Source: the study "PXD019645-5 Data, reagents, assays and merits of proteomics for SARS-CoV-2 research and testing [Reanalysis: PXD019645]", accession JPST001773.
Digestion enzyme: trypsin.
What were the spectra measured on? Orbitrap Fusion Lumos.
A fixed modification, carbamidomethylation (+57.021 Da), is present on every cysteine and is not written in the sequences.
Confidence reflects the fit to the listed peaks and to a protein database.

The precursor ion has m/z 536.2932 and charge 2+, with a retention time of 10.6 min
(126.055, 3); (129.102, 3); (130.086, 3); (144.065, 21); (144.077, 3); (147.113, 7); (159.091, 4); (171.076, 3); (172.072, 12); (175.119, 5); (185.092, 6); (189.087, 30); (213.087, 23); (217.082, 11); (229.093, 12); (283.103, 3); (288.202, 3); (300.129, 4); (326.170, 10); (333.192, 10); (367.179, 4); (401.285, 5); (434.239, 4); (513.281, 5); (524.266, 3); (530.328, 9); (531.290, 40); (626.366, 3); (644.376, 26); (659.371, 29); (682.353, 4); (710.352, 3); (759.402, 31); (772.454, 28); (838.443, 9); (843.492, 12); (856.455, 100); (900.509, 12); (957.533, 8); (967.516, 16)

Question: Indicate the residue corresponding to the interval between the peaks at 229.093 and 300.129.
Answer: The interval measures 71.036 and matches alanine (A), residue mass 71.037.

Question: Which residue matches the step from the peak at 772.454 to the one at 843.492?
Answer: The two peaks differ by 71.038; this matches alanine (A), residue mass 71.037.

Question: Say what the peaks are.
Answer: [(659.371, "y5"), (772.454, "y6"), (229.093, "b3"), (900.509, "y8"), (843.492, "y7"), (172.072, "b2"), (530.328, "y4"), (957.533, "y9"), (175.119, "y1"), (401.285, "y3"), (300.129, "b4"), (144.077, "a2"), (288.202, "y2"), (283.103, "b4-17")]

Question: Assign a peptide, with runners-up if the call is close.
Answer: NGGALEELIR
Assignment confidence: 0.99

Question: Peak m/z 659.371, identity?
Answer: You are looking at y5 at m/z 659.371, which corresponds to the last 5 residues (EELIR), charge 1+.

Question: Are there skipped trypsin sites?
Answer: No site was missed.